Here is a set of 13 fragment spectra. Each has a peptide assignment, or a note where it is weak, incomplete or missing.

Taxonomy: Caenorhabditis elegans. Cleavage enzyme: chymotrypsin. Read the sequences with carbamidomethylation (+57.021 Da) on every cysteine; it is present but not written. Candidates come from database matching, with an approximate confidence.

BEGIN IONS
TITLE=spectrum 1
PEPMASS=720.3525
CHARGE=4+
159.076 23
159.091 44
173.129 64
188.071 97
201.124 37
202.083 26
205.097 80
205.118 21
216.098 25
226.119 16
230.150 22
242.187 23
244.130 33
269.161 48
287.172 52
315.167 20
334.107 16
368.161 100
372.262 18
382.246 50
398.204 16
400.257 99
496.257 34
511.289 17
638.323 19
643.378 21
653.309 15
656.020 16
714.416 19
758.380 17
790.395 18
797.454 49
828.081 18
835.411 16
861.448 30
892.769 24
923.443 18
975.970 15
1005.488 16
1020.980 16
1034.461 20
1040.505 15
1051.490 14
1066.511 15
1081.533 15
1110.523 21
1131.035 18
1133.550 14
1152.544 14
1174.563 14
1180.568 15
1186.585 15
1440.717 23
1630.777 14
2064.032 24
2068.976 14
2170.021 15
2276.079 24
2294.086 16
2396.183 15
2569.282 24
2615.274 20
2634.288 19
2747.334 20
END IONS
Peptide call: unassigned

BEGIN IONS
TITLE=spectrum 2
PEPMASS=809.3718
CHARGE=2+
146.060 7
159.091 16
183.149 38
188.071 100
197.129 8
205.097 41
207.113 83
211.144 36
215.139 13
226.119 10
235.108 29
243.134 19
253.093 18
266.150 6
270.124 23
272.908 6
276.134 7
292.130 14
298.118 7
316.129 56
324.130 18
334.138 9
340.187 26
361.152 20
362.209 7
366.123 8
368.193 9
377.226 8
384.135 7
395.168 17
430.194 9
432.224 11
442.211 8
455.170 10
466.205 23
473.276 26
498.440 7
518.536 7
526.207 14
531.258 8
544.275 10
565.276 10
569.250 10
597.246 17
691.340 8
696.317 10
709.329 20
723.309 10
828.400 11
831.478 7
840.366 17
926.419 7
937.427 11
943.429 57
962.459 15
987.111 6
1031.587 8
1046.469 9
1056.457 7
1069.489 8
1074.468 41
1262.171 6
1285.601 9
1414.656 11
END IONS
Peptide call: SFGSVAAAHDMPLEW
Reliability: 99%
Mods: none | Chemical formula: C73H104N18O22S | Species: Caenorhabditis elegans
Explained peaks:
* 207.11 = a2
* 943.43 = b10
* 316.13 = y2-H2O
* 1074.47 = b11
* 205.10 = y1
* 235.11 = b2
* 340.19 = int PLE
* 361.15 = b4-H2O
* 324.13 = int AHD
* 395.17 = int AAHD
* 159.09 = imm(W)
* 292.13 = b3
* 828.40 = b9
* 455.17 = int AHDM
* 544.28 = y4
* 1046.47 = a11
* 334.14 = y2
* 1069.49 = y9
* 531.26 = b6-H2O
* 691.34 = b8
* 1056.46 = b11-H2O
* 384.14 = int HDM

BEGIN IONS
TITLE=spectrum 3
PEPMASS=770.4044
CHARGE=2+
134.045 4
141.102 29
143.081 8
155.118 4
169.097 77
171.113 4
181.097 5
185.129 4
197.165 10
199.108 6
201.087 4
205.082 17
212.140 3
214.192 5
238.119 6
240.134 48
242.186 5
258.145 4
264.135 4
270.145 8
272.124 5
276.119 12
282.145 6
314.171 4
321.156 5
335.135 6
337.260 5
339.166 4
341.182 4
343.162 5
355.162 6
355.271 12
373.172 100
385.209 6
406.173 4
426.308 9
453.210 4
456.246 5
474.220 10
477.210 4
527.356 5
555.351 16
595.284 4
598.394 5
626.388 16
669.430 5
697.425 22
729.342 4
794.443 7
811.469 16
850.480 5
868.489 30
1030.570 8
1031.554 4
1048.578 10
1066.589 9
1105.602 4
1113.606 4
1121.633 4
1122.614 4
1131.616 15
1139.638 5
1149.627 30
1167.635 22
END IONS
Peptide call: no confident match

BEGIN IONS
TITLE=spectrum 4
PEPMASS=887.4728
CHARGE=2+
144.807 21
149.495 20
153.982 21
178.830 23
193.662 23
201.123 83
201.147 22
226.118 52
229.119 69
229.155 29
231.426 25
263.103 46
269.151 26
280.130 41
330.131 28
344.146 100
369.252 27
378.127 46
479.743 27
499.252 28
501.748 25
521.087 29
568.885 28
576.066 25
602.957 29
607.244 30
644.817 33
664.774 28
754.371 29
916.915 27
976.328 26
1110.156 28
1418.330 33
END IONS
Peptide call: no peptide assigned

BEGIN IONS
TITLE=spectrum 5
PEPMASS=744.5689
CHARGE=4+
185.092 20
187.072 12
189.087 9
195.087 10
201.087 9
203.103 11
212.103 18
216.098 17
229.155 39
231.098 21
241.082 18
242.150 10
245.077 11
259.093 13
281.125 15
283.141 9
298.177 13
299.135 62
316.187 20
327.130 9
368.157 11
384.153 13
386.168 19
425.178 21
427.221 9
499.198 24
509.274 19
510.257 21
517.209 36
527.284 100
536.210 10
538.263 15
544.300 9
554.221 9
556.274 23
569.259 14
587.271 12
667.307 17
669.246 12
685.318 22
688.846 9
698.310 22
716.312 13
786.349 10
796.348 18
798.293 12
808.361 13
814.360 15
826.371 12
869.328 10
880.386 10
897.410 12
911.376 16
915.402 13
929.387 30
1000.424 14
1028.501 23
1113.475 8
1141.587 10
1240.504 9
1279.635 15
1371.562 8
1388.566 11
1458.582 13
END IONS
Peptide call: ETNGKEGAGASEEEKAEEEADEEGHTEL
Reliability: 90%
Mods: none | Chemical formula: C118H183N33O57 | Species: Caenorhabditis elegans
Explained peaks:
* 929.39 = y8
* 556.27 = y5
* 698.31 = b7-H2O
* 685.32 = y6
* 231.10 = b2
* 425.18 = int EGHT
* 796.35 = y7-H2O
* 216.10 = int GAS
* 667.31 = y6-H2O
* 911.38 = y8-H2O
* 538.26 = y5-H2O
* 814.36 = y7
* 1000.42 = y9
* 1458.58 = y13
* 384.15 = b4-H2O
* 897.41 = b10-H2O
* 826.37 = b9-H2O
* 203.10 = a2
* 368.16 = int HTE
* 786.35 = b16-NH3++
* 327.13 = b3-H2O
* 1240.50 = y11-H2O
* 1113.48 = b12-H2O
* 1371.56 = b14-H2O

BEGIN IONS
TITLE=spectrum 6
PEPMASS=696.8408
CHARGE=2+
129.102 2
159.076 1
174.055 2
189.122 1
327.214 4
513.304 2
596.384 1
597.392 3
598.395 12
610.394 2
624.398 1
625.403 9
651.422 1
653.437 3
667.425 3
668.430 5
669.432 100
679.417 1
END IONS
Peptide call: unidentified

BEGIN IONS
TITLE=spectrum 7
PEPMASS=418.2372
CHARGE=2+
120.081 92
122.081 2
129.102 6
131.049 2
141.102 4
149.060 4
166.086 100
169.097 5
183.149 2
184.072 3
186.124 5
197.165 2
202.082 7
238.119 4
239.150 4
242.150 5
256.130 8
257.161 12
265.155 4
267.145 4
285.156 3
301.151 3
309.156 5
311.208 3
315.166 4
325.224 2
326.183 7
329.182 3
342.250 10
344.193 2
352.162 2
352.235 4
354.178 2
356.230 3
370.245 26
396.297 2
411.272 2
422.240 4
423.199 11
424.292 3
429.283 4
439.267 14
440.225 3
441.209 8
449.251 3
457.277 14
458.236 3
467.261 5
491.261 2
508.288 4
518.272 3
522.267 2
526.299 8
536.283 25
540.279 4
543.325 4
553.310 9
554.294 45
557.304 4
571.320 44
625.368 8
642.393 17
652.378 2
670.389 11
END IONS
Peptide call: KGALSNVF
Reliability: 95%
Mods: none | Chemical formula: C38H62N10O11
Explained peaks:
* 166.09 = y1
* 120.08 = imm(F)
* 554.29 = b6-NH3
* 571.32 = b6
* 370.25 = b4
* 642.39 = a7
* 457.28 = b5
* 439.27 = b5-H2O
* 257.16 = b3
* 670.39 = b7
* 342.25 = a4
* 553.31 = b6-H2O
* 202.08 = int SN
* 242.15 = int GAL
* 186.12 = b2
* 169.10 = b2-NH3
* 315.17 = int LSN
* 543.33 = a6
* 429.28 = a5
* 352.24 = b4-H2O
* 239.15 = b3-H2O
* 265.16 = y2
* 301.15 = int SNV
* 329.18 = int GALS
* 184.07 = int SN-H2O
* 652.38 = b7-H2O

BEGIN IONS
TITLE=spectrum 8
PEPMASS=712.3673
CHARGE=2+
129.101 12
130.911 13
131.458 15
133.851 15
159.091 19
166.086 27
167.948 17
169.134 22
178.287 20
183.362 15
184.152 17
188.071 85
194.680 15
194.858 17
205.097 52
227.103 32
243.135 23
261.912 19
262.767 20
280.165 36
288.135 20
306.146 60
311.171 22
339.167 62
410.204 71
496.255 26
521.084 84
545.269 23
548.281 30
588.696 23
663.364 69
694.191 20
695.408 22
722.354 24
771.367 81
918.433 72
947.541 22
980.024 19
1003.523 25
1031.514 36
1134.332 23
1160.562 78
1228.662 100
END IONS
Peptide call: no reliable match

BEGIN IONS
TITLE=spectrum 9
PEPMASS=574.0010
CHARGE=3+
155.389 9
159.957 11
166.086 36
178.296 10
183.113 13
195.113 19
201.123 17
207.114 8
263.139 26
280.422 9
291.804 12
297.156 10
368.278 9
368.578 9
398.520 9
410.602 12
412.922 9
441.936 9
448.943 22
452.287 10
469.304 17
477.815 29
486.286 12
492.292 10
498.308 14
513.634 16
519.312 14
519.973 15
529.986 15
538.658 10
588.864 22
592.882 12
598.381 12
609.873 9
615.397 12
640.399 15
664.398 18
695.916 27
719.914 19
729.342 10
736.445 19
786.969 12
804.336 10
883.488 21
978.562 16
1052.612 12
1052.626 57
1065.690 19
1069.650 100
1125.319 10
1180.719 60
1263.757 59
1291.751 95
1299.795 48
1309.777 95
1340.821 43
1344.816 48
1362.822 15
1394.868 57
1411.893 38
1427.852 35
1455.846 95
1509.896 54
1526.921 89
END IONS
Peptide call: DLRVRILEGKFQVF
Reliability: 98%
Mods: none | Chemical formula: C80H130N22O20 | Species: Caenorhabditis elegans
Explained peaks:
* 1455.85 = b12
* 1309.78 = b11-H2O
* 1180.72 = b10
* 1052.63 = b9
* 166.09 = y1
* 1427.85 = a12
* 719.91 = b12-NH3++
* 736.45 = b6-NH3
* 664.40 = b11++
* 201.12 = a2
* 498.31 = b8++

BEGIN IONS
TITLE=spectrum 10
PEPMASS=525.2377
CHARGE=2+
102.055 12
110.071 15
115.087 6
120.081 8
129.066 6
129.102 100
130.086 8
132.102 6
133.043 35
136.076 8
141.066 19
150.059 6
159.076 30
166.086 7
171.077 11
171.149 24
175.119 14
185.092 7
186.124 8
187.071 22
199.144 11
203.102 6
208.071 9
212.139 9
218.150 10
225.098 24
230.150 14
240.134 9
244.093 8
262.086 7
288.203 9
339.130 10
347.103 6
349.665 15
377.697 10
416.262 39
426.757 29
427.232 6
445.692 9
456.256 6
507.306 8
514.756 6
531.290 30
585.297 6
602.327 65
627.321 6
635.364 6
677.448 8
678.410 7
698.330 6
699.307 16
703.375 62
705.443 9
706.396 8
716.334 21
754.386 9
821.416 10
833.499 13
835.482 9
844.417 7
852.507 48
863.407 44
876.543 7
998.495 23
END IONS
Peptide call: GECTADQIR
Reliability: 90%
Mods: only the fixed ones | Chemical formula: C40H68N14O17S
Explained peaks:
* 602.33 = y5
* 703.38 = y6
* 863.41 = y7
* 416.26 = y3
* 133.04 = imm(C(cam))
* 531.29 = y4
* 159.08 = a2
* 187.07 = b2
* 175.12 = y1
* 102.06 = imm(E)
* 288.20 = y2
* 585.30 = y5-NH3
* 347.10 = b3

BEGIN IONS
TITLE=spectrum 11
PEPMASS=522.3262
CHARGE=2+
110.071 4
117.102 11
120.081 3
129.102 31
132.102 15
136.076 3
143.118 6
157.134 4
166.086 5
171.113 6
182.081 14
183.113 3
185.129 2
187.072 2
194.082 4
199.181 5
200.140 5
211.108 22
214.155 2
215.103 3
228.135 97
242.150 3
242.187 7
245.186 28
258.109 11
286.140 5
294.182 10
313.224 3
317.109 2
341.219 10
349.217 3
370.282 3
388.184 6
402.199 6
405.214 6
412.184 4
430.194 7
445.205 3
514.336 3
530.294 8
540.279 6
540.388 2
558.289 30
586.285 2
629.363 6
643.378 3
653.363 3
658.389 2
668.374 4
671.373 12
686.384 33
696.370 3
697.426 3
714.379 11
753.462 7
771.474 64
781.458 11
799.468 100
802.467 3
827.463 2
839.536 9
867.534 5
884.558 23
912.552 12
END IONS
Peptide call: LKKGSDGIII
Reliability: 98%
Mods: none | Chemical formula: C47H86N12O14 | Species: Caenorhabditis elegans
Explained peaks:
* 799.47 = b8
* 771.47 = a8
* 686.38 = b7
* 245.19 = y2
* 884.56 = a9
* 132.10 = y1
* 912.55 = b9
* 781.46 = b8-H2O
* 242.19 = b2
* 388.18 = int KGSD
* 629.36 = b6
* 286.14 = int DGI
* 668.37 = b7-H2O
* 802.47 = y8
* 370.28 = b3
* 514.34 = b5
* 317.11 = int GSDG
* 658.39 = a7

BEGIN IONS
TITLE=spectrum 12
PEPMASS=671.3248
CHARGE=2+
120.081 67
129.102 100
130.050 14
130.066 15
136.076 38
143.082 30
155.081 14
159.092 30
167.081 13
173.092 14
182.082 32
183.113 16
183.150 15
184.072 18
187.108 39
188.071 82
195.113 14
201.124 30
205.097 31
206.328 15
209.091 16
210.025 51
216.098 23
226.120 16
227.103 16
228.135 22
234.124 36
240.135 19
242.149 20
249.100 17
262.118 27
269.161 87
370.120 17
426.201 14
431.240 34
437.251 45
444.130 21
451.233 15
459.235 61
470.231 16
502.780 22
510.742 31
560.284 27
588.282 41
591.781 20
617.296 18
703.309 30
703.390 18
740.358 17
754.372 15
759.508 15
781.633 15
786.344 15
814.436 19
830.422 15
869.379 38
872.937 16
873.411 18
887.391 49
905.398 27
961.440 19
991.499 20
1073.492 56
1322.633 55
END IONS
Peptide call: [-17.0265]-QPIHEDTTPAHL
Reliability: 98%
Mods: cyclisation to pyroglutamate on the N-terminus | Chemical formula: C59H88N16O20 | Species: Caenorhabditis elegans
Explained peaks:
* 269.16 = y2
* 459.24 = b4
* 1073.49 = b10
* 887.39 = b8-H2O
* 437.25 = y4
* 588.28 = b5
* 431.24 = a4
* 510.74 = y9++
* 703.31 = b6
* 905.40 = b8
* 560.28 = a5
* 209.09 = b2
* 754.37 = y7
* 786.34 = b7-H2O

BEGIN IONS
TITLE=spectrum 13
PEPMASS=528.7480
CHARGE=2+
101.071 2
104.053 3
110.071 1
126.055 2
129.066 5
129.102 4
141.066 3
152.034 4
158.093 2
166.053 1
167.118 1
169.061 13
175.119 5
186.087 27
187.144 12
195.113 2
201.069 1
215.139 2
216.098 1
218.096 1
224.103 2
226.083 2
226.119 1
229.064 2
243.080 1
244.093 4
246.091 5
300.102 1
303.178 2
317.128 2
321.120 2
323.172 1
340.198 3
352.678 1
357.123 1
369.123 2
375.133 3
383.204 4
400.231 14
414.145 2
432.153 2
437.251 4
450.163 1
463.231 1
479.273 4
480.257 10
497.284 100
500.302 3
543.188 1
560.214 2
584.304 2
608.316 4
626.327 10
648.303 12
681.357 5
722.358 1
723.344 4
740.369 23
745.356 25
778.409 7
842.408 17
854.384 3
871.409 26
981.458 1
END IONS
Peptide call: not identified